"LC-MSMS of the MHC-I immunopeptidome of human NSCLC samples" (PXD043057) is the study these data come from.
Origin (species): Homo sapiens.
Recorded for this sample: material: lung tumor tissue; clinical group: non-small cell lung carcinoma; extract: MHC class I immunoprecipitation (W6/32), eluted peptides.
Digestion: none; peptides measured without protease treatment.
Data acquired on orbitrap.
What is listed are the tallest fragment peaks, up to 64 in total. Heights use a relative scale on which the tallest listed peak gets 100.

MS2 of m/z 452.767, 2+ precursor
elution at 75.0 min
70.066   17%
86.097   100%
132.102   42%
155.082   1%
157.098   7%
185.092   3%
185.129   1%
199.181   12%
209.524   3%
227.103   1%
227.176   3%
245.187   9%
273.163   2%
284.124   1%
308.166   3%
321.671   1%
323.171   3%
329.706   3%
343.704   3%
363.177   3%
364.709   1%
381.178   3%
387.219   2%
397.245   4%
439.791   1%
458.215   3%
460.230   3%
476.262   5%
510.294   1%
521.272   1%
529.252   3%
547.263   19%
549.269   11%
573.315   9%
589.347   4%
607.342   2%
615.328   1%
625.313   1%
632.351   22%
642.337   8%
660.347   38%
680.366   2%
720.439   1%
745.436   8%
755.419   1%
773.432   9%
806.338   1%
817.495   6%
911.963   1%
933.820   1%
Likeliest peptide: SPGPHALLL (confidence 99%)
Formula: C42H69N11O11 | Monoisotopic mass: 903.5178 Da | Matched intensity: 81% | Cleavages seen: 5 of 8 | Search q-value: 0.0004 | From protein: GTPase IMAP family member 4 (GIMAP4, Q9NUV9) | Residues whose order the peaks leave open: G3-A6
Interpreted peaks: imm(L/I) (86.097), y1 (132.102), b7 (660.347), a7 (632.351), b6 (547.263), imm(P) (70.066), b8 (773.432), y2 (245.187), int PGPHAL (573.315), b7-H2O (642.337), a8 (745.436), a2 (157.098), y8 (817.495), int PGPHA (460.230), b2 (185.092), y2-H2O (227.176), b6-H2O (529.252), int GPHA (363.177), b5-H2O (458.215), b8++ (387.219), y7 (720.439), int AL (185.129), b8-H2O (755.419), int PG (155.082), b7-H2O++ (321.671)